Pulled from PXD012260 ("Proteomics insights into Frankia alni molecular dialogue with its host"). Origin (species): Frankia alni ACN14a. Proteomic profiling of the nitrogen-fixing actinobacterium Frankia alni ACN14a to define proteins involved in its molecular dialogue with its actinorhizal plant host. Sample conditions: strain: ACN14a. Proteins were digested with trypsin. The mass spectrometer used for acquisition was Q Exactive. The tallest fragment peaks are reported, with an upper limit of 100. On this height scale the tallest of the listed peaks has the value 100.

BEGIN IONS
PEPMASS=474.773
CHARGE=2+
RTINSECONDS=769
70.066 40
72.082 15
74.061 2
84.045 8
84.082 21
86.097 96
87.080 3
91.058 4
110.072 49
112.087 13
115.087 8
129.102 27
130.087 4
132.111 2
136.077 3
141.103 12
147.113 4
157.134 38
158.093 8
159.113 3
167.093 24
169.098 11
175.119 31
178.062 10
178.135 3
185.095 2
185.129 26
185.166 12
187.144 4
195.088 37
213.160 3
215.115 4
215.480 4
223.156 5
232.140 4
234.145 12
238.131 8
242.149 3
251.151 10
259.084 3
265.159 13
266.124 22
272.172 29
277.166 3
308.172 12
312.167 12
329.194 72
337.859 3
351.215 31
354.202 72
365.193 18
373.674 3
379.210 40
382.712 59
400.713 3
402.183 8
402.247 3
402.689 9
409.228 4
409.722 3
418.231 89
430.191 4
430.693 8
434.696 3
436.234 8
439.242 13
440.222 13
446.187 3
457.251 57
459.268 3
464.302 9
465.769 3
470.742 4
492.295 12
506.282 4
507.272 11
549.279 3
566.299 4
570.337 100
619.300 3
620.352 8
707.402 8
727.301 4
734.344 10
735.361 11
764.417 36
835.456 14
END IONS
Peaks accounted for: 70.066 = Imm-P; 84.045 = Imm-Q-NH3; 86.097 = Imm-L/I; 110.072 = Imm-H; 112.087 = Imm-R-NH3; 157.134 = a2; 158.093 = y1-NH3; 167.093 = internal-GH-CO; 175.119 = y1; 185.129 = b2; 195.088 = internal-GH; 215.115 = y2-NH3; 223.156 = internal-HL-CO; 232.140 = y2; 242.149 = b3; 251.151 = internal-HL; 266.124 = internal-AGH; 308.172 = internal-GHL; 312.167 = y3-NH3; 329.194 = y3; 351.215 = a4; 354.202 = y6^2; 379.210 = b4; 382.712 = y7^2; 409.722 = y8-NH3^2; 418.231 = y8^2; 436.234 = internal-GHLQ; 439.242 = y4-H2O; 440.222 = y4-NH3; 457.251 = y4; 465.769 = precursor-H2O^2; 492.295 = b5; 570.337 = y5; 620.352 = b6; 707.402 = y6; 764.417 = y7; 835.456 = y8
Potential peptides:
- IAGHLQPGR (prob. 0.99)
Molecular formula: C41H69N15O11 | Calculated monoisotopic mass: 947.5301 Da | Matched intensity: 75% | Cleavages seen: 8 of 8 | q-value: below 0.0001 | Protein match: DUF1269 domain-containing protein (FRAAL0953, Q0RS46) | Residues: 108-116 | Protein's organism: Frankia alni | Observed mass: 947.531 Da